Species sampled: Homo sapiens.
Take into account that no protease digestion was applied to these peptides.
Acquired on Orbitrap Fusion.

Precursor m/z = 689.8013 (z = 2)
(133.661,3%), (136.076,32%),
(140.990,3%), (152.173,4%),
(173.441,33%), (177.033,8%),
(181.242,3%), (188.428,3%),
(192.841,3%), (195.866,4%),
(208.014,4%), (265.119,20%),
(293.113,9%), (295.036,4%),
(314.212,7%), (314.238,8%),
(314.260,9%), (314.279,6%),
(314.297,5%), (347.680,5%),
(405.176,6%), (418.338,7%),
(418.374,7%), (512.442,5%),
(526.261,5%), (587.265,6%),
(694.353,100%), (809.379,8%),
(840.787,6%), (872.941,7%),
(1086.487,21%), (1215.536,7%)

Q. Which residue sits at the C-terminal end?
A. Tyrosine, Y.

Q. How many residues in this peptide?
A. 11 amino acid residues.

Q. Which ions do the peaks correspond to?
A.
526.261	y4
694.353	y6 +PA
347.680	y6^2
809.379	y7 +D
1086.487	y9 +NY
1215.536	y10 +E
293.113	b2 +YE
265.119	a2
136.076	imm Y

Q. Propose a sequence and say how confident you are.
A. YENYDPASRTY [confident]

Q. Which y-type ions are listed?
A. y4, y6, y7, y9 and y10.